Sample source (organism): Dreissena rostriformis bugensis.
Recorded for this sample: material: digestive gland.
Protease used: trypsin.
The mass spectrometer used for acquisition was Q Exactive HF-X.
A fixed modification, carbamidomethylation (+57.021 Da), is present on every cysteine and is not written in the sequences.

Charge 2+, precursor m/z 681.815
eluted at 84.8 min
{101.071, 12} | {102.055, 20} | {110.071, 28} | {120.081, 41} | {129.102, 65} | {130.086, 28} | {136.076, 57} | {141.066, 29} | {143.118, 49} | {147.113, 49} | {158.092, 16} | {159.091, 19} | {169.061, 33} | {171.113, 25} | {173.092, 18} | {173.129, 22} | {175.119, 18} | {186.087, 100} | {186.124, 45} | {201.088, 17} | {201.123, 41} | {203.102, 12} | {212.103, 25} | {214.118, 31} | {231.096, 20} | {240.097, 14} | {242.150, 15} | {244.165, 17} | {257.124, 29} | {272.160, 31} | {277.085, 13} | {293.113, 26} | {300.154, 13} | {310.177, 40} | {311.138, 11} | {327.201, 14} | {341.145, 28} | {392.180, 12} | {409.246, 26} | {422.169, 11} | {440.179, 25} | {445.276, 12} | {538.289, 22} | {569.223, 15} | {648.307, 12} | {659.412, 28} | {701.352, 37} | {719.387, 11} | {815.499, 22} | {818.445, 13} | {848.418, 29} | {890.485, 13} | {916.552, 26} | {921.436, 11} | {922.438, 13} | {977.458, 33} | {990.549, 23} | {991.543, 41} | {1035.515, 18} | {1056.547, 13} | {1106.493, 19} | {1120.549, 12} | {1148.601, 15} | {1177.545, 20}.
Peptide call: ANAEEFYEVYK
Confidence in the match: near certain
Modified residues: none
Explained intensity: 46%
Backbone bonds with an ion: 9 of 10
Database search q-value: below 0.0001
Observed mass: 1361.615 Da
Stretches of unproven order: A1-N2
Explained peaks: 147.113 = y1, 310.177 = y2, 409.246 = y3, 538.289 = y4, 701.352 = y5, 848.418 = y6, 977.458 = y7, 1106.493 = y8, 1177.545 = y9, 186.087 = b2, 257.124 = b3, 129.102 = y1-H2O, 130.086 = y1-NH3, 169.061 = b2-NH3, 240.097 = b3-NH3, 158.092 = a2, 392.180 = internal-YEV, 422.169 = internal-EFY-H2O, 440.179 = internal-EFY, 569.223 = internal-EEFY, 102.055 = immonium E, 120.081 = immonium F, 136.076 = immonium Y